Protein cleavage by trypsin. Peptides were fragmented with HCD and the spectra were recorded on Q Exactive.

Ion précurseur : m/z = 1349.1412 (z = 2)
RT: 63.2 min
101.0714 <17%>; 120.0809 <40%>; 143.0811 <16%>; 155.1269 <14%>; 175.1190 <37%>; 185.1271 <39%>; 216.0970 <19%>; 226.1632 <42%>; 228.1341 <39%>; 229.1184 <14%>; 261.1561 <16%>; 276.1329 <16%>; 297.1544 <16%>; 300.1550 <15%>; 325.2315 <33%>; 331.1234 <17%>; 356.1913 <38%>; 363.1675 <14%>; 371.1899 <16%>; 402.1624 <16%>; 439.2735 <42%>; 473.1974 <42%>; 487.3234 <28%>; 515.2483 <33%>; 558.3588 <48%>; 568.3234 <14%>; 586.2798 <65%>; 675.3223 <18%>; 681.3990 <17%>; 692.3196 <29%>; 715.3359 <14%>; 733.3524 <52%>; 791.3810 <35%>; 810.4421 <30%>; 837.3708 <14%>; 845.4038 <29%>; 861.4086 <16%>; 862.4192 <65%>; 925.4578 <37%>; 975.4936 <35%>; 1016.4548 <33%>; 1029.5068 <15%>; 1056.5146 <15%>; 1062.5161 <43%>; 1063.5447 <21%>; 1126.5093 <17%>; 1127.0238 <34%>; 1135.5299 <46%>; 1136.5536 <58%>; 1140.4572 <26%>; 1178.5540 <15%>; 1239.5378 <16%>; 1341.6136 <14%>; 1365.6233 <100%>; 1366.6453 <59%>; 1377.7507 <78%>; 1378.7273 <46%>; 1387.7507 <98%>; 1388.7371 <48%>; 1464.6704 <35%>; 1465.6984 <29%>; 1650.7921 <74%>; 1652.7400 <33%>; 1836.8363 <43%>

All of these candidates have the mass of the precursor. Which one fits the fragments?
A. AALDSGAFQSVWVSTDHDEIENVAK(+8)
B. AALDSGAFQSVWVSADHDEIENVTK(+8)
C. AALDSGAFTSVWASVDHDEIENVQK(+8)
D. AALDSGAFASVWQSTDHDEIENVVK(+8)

Final answer: A, AALDSGAFQSVWVSTDHDEIENVAK(+8). Matches among the b and y ions: 18 for A, 10 for B, 7 for C and 7 for D.

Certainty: confident
Explained peaks: 101.0714 = immonium Q, 120.0809 = immonium F, 143.0811 = b2+, 155.1269 = y1+, 216.0970 = int. SGA, 226.1632 = y2+, 276.1329 = int. GAF, 300.1550 = int. ALD, 325.2315 = y3+, 331.1234 = int. DSGA, 363.1675 = int. FQS, 371.1899 = b4+, 439.2735 = y4+, 515.2483 = b6+, 568.3234 = y5+, 586.2798 = b7+, 681.3990 = y6+, 715.3359 = b8-H2O+, 733.3524 = b8+, 810.4421 = y7+, 861.4086 = b9+, 925.4578 = y8+, 1029.5068 = b11-H2O+, 1056.5146 = y18++, 1062.5161 = y9+, 1365.6233 = y12+, 1650.7921 = y14+